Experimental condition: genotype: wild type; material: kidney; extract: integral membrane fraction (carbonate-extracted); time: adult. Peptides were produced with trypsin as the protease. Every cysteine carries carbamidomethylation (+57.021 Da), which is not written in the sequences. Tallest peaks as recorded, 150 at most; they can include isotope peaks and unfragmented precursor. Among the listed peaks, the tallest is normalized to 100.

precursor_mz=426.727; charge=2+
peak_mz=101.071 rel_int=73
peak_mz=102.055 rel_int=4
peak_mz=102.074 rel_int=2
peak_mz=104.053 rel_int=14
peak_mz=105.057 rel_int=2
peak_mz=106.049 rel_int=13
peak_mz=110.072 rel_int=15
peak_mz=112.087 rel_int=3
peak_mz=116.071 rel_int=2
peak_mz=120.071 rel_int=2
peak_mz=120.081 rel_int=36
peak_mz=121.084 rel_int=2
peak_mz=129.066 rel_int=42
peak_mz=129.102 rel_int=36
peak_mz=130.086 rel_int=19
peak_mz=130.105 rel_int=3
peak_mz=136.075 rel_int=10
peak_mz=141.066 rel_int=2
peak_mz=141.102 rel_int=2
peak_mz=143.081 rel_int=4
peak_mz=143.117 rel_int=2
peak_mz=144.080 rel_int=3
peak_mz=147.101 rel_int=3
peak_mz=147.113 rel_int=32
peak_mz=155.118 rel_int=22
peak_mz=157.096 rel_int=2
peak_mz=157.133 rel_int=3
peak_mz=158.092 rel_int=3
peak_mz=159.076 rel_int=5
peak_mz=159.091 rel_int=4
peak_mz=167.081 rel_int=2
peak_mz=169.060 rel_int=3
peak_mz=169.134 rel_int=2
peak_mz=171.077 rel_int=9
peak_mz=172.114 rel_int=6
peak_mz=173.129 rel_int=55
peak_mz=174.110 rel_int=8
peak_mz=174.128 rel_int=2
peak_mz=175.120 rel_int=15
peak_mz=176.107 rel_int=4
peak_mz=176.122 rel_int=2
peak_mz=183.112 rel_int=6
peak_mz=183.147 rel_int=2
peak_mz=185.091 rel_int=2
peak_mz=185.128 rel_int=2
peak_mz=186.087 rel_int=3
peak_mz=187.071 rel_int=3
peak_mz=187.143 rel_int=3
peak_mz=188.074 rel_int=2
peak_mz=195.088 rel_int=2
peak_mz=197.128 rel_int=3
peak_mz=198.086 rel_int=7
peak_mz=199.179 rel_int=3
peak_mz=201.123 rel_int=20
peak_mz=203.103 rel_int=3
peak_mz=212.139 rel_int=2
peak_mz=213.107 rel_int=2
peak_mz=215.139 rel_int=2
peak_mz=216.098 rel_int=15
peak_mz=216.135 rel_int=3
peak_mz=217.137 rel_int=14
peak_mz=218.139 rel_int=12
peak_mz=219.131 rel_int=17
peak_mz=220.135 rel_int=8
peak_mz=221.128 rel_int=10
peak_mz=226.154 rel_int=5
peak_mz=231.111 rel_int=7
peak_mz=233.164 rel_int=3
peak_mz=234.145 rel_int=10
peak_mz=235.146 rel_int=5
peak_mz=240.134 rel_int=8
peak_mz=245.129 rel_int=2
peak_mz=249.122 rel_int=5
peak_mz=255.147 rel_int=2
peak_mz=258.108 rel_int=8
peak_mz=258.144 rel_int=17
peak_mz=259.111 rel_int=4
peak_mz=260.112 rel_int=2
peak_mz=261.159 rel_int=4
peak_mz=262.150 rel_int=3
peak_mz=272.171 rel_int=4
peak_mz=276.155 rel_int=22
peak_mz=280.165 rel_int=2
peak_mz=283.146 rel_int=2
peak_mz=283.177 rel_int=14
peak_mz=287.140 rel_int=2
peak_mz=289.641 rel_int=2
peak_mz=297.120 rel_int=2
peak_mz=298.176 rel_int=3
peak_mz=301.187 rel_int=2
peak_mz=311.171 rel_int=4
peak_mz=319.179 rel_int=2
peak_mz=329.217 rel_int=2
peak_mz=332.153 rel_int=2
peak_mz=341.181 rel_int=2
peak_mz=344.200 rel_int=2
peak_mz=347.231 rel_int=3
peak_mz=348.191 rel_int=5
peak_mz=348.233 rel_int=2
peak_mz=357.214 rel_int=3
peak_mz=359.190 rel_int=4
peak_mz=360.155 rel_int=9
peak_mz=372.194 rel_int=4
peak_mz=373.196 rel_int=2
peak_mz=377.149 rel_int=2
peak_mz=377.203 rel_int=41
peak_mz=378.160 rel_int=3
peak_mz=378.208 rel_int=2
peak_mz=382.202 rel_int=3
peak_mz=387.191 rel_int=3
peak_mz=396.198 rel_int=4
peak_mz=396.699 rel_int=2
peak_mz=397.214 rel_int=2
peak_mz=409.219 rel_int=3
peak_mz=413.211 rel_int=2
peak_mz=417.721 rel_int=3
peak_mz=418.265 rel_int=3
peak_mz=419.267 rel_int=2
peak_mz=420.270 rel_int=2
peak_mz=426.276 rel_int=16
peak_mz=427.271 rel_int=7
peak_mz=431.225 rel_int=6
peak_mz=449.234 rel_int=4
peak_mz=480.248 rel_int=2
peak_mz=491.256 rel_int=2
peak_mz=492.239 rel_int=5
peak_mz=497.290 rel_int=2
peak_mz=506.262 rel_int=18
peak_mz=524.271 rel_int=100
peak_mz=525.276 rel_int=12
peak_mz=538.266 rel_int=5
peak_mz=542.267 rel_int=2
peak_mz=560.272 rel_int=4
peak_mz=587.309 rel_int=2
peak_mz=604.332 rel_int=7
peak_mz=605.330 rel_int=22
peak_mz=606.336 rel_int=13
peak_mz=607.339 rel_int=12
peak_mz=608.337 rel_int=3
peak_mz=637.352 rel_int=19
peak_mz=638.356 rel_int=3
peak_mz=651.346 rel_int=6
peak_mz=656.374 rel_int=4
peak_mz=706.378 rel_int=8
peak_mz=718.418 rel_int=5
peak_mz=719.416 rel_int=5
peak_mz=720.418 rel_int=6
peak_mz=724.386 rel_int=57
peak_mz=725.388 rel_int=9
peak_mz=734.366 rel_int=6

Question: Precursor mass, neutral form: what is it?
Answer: Multiplying (m/z − 1.00728) by 2 gives a neutral mass of 851.439 Da.

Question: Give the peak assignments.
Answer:
147.113,y1+
276.155,y2+
377.203,y3+
524.271,y4+
637.352,y5+
319.179,y5++
724.386,y6+
129.066,b2+
216.098,b3+
129.102,y1-H2O+
130.086,y1-NH3+
258.144,y2-H2O+
359.190,y3-H2O+
506.262,y4-H2O+
706.378,y6-H2O+
198.086,b3-H2O+
311.171,b4-H2O+
101.071,a2+
417.721,prec-H2O++
141.066,internal AS-H2O
159.076,internal AS
173.129,internal SI-CO
183.112,internal SI-H2O
201.123,internal SI
221.128,internal FT-CO
231.111,internal FT-H2O
233.164,internal IF-CO
249.122,internal FT
261.159,internal IF
348.191,internal SIF
102.055,imm(E)
120.081,imm(F)
102.074,a2+ M+1
121.084,imm(F) M+1
130.105,y1-H2O+ M+1
378.208,y3+ M+1
525.276,y4+ M+1
638.356,y5+ M+1
725.388,y6+ M+1

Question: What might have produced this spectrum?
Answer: GASIFTEK (99%)